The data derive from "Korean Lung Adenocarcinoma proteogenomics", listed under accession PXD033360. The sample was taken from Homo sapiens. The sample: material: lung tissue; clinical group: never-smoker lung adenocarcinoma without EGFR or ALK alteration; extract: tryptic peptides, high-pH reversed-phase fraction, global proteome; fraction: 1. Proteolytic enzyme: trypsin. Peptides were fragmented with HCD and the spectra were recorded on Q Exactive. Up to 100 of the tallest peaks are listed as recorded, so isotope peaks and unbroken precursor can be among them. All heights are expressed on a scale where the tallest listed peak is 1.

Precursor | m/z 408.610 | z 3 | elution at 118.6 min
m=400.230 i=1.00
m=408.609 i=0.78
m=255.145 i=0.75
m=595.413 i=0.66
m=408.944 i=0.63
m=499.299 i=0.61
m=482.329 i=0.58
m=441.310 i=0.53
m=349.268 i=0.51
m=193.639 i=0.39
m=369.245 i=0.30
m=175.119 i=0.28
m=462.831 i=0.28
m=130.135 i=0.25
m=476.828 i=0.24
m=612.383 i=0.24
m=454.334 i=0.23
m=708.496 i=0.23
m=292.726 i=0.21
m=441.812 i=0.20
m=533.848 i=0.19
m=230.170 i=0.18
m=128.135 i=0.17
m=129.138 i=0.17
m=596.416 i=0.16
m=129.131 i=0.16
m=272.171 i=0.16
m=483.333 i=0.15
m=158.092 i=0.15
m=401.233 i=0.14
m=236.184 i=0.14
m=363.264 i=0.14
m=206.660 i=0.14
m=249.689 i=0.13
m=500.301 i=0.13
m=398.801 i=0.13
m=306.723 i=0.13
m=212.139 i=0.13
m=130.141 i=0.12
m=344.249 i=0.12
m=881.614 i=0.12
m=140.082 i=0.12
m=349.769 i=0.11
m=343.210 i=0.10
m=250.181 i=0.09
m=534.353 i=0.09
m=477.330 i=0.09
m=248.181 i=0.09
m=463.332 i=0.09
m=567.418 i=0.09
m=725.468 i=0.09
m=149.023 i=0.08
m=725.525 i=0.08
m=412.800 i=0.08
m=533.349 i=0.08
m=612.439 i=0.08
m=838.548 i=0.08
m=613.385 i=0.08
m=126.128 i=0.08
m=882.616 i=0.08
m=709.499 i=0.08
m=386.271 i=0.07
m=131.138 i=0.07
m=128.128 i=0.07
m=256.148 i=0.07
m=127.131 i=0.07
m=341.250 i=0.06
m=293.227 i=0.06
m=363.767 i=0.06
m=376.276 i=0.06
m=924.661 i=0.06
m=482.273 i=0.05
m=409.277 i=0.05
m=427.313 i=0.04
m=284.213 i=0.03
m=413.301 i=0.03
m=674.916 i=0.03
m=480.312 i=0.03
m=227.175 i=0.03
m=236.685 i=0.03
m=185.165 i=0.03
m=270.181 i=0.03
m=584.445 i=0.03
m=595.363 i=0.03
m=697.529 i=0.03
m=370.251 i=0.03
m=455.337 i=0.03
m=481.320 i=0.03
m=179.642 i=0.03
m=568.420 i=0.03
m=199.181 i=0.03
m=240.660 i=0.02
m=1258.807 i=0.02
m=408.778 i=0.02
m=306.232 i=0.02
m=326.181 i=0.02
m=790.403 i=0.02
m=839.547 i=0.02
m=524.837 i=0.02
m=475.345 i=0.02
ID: [+229.1629]-RLLLVGAPR 99%
Mods: a TMT 6/10/11-plex tag on the N-terminus
Chemical formula: C53[13C]4H103N16[15N]O12
Theoretical neutral mass: 1222.8077 Da
Backbone bonds with an ion: 8 of 8
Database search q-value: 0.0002
Protein's organism: Homo sapiens
Measured neutral mass: 1222.808 Da
Stretches of unproven order: none
Explained peaks:
400.23,y(4)
408.61,precursor+++
255.15,y(2)-NH3
595.41,b(3)-NH3
408.94,precursor+++ M+1
499.30,y(5)
482.33,b(2)-NH3
441.31,b(6)++
193.64,b(1)++
175.12,y(1)
130.14,tag reporter
476.83,b(7)++
612.38,y(6)
708.50,b(4)-NH3
441.81,b(6)++ M+1
230.17,intact tag
128.14,tag reporter
129.14,tag reporter
596.42,b(3)-NH3 M+1
129.13,tag reporter
272.17,y(2)
483.33,b(2)-NH3 M+1
158.09,y(1)-NH3
401.23,y(4) M+1
363.26,b(4)++
500.30,y(5) M+1
306.72,b(3)++
130.14,tag reporter
881.61,b(6)
343.21,y(3)
250.18,b(2)++
477.33,b(7)++ M+1
725.47,y(7)
725.53,b(4)
412.80,b(5)++
612.44,b(3)
838.55,y(8)
613.39,y(6) M+1
126.13,tag reporter
882.62,b(6) M+1
709.50,b(4)-NH3 M+1
386.27,b(1)
131.14,tag reporter
128.13,tag reporter
256.15,y(2)-NH3 M+1
127.13,tag reporter
363.77,b(4)++ M+1
482.27,y(5)-NH3
409.28,precursor+++ M+2
413.30,b(5)++ M+1
227.18,internal LL
270.18,internal LVG
584.45,a(3)
697.53,a(4)
199.18,internal LL-CO
326.18,y(3)-NH3
839.55,y(8) M+1